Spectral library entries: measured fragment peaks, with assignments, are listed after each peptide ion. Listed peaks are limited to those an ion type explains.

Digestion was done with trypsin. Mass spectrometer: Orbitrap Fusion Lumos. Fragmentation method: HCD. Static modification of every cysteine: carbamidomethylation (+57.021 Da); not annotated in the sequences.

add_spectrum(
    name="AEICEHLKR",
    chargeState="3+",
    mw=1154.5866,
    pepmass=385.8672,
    msms=[(842.424,99,"y6"),(825.401,12,"y6-NH3"),(682.396,79,"y5"),(664.387,9,"y5-H2O"),(553.354,100,"y4"),(540.220,15,"internal ICEH"),(536.329,11,"y4-NH3"),(533.774,13,"y8-H2O^2"),(478.258,16,"y7^2"),(427.137,31,"internal CEH"),(421.717,82,"y6^2"),(416.296,75,"y3"),(413.204,32,"y6-NH3^2"),(412.712,11,"y6-H2O^2"),(399.269,9,"y3-NH3"),(341.702,7,"y5^2"),(332.696,18,"y5-H2O^2"),(303.212,46,"y2"),(290.079,12,"internal CE"),(286.186,8,"y2-NH3"),(277.181,42,"y4^2"),(274.120,8,"internal IC"),(267.107,12,"internal EH"),(262.084,21,"internal CE-CO"),(251.149,14,"internal HL"),(249.097,13,"internal EH-H2O"),(223.154,9,"internal HL-CO"),(201.086,28,"b2"),(175.118,92,"y1"),(173.091,85,"a2"),(133.042,25,"imm C(cam)"),(110.071,29,"imm H")]
)
Conf.: 0.99